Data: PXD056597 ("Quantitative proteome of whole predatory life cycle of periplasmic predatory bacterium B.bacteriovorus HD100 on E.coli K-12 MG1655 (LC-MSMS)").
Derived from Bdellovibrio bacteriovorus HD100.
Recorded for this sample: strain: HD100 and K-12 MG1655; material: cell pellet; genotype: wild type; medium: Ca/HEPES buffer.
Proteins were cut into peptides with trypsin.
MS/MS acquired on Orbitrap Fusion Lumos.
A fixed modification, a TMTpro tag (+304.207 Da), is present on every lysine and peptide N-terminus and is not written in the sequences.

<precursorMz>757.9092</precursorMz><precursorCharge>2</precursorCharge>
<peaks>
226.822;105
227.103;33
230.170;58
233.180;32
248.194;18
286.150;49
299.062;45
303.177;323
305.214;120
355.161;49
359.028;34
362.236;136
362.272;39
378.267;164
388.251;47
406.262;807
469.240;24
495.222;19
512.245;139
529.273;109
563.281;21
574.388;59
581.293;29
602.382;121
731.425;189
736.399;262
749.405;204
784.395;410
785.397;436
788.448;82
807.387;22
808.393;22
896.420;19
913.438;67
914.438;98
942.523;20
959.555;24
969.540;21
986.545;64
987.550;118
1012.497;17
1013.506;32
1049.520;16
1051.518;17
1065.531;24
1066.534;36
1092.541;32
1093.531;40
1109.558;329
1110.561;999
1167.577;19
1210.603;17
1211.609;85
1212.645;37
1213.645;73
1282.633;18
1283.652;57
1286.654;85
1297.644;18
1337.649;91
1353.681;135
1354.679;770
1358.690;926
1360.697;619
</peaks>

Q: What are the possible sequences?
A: TPVEGPTPEQR [99%]

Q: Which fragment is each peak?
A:
ion	m/z
y2-NH3	286.150
y2	303.177
cleaved tag	305.214
internal PEQ	355.161
a1	378.267
b1	406.262
y4-NH3	512.245
y4	529.273
a3	574.388
internal PVEGPT	581.293
b3	602.382
b4	731.425
y7	784.395
b5	788.448
y8	913.438
b7	986.545
y9	1012.497
y10-NH3	1092.541
y10	1109.558
b9	1212.645

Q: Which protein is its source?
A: Multifunctional fusion protein (rsfS, Q6MGS6), residues 45 to 55.

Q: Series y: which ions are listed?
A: y2, y4, y7, y8, y9 and y10.

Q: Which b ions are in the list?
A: b1, b3, b4, b5, b7 and b9.

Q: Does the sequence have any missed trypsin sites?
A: Zero missed sites.